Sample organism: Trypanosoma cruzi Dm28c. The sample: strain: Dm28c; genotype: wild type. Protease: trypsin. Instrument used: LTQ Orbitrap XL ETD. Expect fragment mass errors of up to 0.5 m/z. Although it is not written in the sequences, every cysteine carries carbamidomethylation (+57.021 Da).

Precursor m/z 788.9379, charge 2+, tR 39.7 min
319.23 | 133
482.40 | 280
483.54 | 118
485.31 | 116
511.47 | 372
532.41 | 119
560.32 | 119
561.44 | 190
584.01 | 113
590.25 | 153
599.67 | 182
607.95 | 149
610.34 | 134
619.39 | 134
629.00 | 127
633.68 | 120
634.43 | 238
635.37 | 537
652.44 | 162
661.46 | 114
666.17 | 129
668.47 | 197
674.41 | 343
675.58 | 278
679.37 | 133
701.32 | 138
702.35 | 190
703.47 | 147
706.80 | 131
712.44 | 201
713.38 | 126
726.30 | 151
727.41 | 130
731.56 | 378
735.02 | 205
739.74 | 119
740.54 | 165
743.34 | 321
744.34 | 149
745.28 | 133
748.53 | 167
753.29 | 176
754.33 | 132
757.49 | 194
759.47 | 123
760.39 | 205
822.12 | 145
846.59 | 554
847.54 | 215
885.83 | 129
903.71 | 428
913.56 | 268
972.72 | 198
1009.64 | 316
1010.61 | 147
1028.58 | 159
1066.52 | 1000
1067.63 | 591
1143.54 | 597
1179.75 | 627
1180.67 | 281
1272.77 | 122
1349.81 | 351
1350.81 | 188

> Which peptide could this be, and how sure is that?
KVGIIGYGDIGQASAK 99%

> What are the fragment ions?
- 1066.52: y11
- 1179.75: y12
- 1067.63: y11 M+1
- 846.59: y9
- 903.71: b9
- 731.56: b7
- 511.47: b5
- 1349.81: y14
- 674.41: y7
- 1009.64: y10
- 1180.67: y12 M+1
- 847.54: y9 M+1
- 561.44: y6
- 1350.81: y14 M+1
- 1010.61: y10 M+1
- 1272.77: b13

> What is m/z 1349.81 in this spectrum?
The m/z 1349.81 peak is y14, meaning the last 14 residues (GIIGYGDIGQASAK), charge 1+.

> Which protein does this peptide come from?
D-isomer specific 2-hydroxyacid dehydrogenase-protein (TCDM_03589, V5BIV9), residues 165 to 180; number of other genes with the same peptide: 1.